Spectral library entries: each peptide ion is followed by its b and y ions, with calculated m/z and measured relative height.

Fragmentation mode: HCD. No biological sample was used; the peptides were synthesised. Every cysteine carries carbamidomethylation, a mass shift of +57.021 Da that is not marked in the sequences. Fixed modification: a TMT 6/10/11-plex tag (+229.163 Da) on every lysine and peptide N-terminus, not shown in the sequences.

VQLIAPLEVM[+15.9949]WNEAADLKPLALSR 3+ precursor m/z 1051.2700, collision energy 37
175.119,13.0 y1
262.151,6.0 y2
329.239,31.0 b1
375.235,7.0 y3
446.272,8.0 y4
457.297,45.0 b2
507.337,4.0 y7 2+
559.356,2.0 y5
563.879,68.0 y8 2+
570.381,53.0 b3
621.393,5.0 y9 2+
656.409,44.0 y6
656.911,4.0 y10 2+
683.465,63.0 b4
692.430,13.0 y11 2+
754.502,100.0 b5
756.951,4.0 y12 2+
813.972,5.0 y13 2+
907.012,10.0 y14 2+
964.639,11.0 b7
980.530,1.0 y15 2+
1013.667,8.0 y7
1093.682,21.0 b8
1126.751,18.0 y8
1192.750,10.0 b9
1199.654,3.0 y19 2+
1235.172,2.0 y20 2+
1241.778,7.0 y9
1312.815,9.0 y10
1383.852,9.0 y11
1512.895,3.0 y12
1626.938,5.0 y13
1813.017,1.0 y14

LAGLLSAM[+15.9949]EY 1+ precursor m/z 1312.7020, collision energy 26
343.254,14.0 b1
414.291,20.0 b2
458.159,4.0 y3
471.313,13.0 b3
529.196,2.0 y4
584.397,54.0 b4
616.228,3.0 y5
697.481,100.0 b5
729.312,4.0 y6
784.513,61.0 b6
842.396,2.0 y7
855.550,62.0 b7
899.418,3.0 y8
970.455,10.0 y9
1002.586,36.0 b8
1131.628,51.0 b9

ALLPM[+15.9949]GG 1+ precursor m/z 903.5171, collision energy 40
280.096,3.0 y3
301.207,34.0 b1
377.149,16.0 y4
414.291,100.0 b2
490.233,2.0 y5
527.375,84.0 b3
624.428,2.0 b4

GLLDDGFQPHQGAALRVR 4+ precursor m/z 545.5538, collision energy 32
175.119,3.0 y1
336.533,5.0 y9 3+
368.884,23.0 y10 3+
371.738,3.0 y7 2+
400.276,9.0 b2
435.767,8.0 y8 2+
479.600,5.0 y13 3+
504.297,14.0 y9 2+
513.360,8.0 b3
517.943,2.0 y14 3+
552.823,100.0 y10 2+
616.852,9.0 y11 2+
628.387,6.0 b4
690.386,2.0 y12 2+
718.897,2.0 y13 2+
743.414,5.0 b5
776.411,1.0 y14 2+
800.435,18.0 b6
833.924,1.0 y15 2+
947.504,7.0 b7
1075.562,2.0 b8

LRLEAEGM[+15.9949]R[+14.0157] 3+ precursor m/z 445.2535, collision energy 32
189.135,76.0 y1
250.181,71.0 b2 2+
297.139,2.0 y5 2+
306.723,7.0 b3 2+
343.254,18.0 b1
371.245,100.0 b4 2+
393.191,34.0 y3
406.763,20.0 b5 2+
471.285,67.0 b6 2+
499.795,86.0 b7 2+
522.234,19.0 y4
573.313,32.0 b8 2+
593.271,23.0 y5
722.314,5.0 y6
998.583,6.0 b7

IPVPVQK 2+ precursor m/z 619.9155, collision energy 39
343.254,88.0 b1
350.731,15.0 y4 2+
376.276,20.0 y1
440.307,9.0 b2
504.334,31.0 y2
539.375,16.0 b3
603.403,7.0 y3
700.456,100.0 y4
735.497,2.0 b5
799.524,6.0 y5
896.577,57.0 y6

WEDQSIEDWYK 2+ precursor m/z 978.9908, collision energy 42
376.276,84.0 y1
416.250,52.0 b1
539.339,43.0 y2
545.292,38.0 b2
660.319,100.0 b3
725.418,41.0 y3
788.378,26.0 b4
840.445,10.0 y4
875.410,27.0 b5
969.488,7.0 y5
988.494,6.0 b6
1082.572,3.0 y6
1117.536,5.0 b7
1169.604,3.0 y7
1232.563,20.0 b8
1297.663,1.0 y8

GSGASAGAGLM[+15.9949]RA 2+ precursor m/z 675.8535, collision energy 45
246.156,23.0 y2
287.192,24.0 b1
374.224,15.0 b2
431.245,20.0 b3
502.282,39.0 b4
589.314,51.0 b5
660.351,31.0 b6
717.373,70.0 b7
788.410,42.0 b8
845.431,100.0 b9
958.516,19.0 b10

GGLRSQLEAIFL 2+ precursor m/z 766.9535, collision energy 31
279.170,19.0 y2
287.192,1.0 b1
414.748,2.0 b6 2+
457.297,2.0 b3
471.290,1.0 b7 2+
535.811,23.0 b8 2+
571.330,49.0 b9 2+
613.398,2.0 b4
627.872,100.0 b10 2+
700.430,1.0 b5
701.406,65.0 b11 2+
941.573,1.0 b7
1070.616,4.0 b8
1141.653,6.0 b9
1254.737,9.0 b10

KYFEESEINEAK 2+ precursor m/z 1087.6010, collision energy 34
376.276,94.0 y1
447.313,100.0 y2
576.355,33.0 y3
587.428,88.0 b1
621.842,5.0 b6 2+
686.363,16.0 b7 2+
690.398,50.0 y4
742.906,12.0 b8 2+
750.491,29.0 b2
799.927,13.0 b9 2+
803.482,31.0 y5
864.448,16.0 b10 2+
897.560,19.0 b3
899.967,7.0 b11 2+
932.525,13.0 y6
1019.557,31.0 y7
1026.602,35.0 b4
1148.600,18.0 y8
1155.645,28.0 b5
1242.677,7.0 b6
1277.642,10.0 y9
1371.720,26.0 b7
1424.711,10.0 y10
1484.804,13.0 b8
1587.774,13.0 y11
1598.847,5.0 b9
1727.889,9.0 b10
1798.926,3.0 b11

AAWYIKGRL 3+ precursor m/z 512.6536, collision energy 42
132.102,6.0 y1
288.203,4.0 y2
301.207,50.0 b1
345.224,9.0 y3
351.745,9.0 y4 2+
372.244,95.0 b2
408.287,3.0 y5 2+
489.819,7.0 y6 2+
558.324,100.0 b3
582.858,17.0 y7 2+
596.368,19.0 b6 2+
618.377,20.0 y8 2+
624.879,19.0 b7 2+
702.482,12.0 y4
721.387,60.0 b4
815.566,7.0 y5
834.471,11.0 b5
978.630,8.0 y6
1164.709,4.0 y7
1235.746,3.0 y8

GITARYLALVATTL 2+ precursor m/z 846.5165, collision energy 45
132.102,23.2 y1
233.150,40.6 y2
287.192,44.9 b1
400.276,58.0 b2
501.323,39.1 b3
502.808,46.4 b7 2+
538.327,87.0 b8 2+
572.361,39.1 b4
594.869,100.0 b9 2+
644.403,39.1 b10 2+
891.525,11.6 b6
1004.609,14.5 b7
1075.646,26.1 b8
1188.730,10.1 b9

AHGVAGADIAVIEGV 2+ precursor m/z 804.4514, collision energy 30
118.086,1.0 y1
301.207,1.0 b1
304.150,2.0 y3
397.230,3.0 b7 2+
417.234,3.0 y4
438.266,2.0 b2
454.743,53.0 b8 2+
511.285,45.0 b9 2+
546.804,100.0 b10 2+
587.340,1.0 y6
594.356,3.0 b4
596.338,21.0 b11 2+
652.880,3.0 b12 2+
665.393,2.0 b5
717.401,2.0 b13 2+
722.415,2.0 b6
745.912,1.0 b14 2+
793.452,2.0 b7
908.479,8.0 b8
1021.563,4.0 b9
1092.600,10.0 b10
1191.668,9.0 b11
1304.752,1.0 b12